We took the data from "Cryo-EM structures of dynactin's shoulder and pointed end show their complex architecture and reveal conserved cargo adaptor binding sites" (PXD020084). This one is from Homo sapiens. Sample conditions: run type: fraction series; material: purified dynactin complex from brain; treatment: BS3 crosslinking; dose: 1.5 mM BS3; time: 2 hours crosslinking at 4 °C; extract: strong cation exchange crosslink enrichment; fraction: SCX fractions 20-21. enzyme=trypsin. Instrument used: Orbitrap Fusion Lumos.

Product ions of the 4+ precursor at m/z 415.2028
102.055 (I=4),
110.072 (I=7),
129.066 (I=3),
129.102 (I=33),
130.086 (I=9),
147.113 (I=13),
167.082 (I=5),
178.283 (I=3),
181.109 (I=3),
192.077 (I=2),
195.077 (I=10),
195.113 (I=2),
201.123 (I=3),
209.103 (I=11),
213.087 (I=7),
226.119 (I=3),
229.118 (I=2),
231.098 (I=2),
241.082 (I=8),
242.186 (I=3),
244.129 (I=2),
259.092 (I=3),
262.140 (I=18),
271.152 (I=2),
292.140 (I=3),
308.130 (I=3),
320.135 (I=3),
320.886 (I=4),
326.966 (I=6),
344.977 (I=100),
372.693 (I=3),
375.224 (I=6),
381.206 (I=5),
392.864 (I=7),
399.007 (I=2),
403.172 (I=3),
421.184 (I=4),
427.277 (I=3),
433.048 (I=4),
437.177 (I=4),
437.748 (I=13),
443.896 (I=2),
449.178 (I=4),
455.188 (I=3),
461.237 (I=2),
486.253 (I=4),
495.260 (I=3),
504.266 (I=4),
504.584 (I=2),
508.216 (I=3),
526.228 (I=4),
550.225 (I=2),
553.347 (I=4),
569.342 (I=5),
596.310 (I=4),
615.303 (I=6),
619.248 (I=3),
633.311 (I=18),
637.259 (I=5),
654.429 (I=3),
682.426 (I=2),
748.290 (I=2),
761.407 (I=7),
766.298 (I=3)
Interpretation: EEAHTTDLKEEIDK, probability 99%
PTMs: none
Backbone bonds with an ion: 10 of 13
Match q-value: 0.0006
Protein: Cortactin-binding protein 2 (CTTNBP2, Q8WZ74)
Residues: 248-261
Protein's organism: Homo sapiens
Neutral mass: 1656.782 Da
Fragment assignments: 102.055: a1; 110.072: immonium H; 129.102: y1-H2O; 130.086: y1-NH3; 147.113: y1; 231.098: a2; 241.082: b2-H2O; 244.129: y2-H2O; 259.092: b2; 262.140: y2; 372.693: y6-NH3^2; 375.224: y3; 381.206: y6^2; 437.748: y7^2; 449.178: b4-H2O; 455.188: HTTD internal; 486.253: y4-H2O; 495.260: y8^2; 504.266: y4; 550.225: b5-H2O; 596.310: y10^2; 615.303: y5-H2O; 633.311: y5; 761.407: y6; 766.298: b7-H2O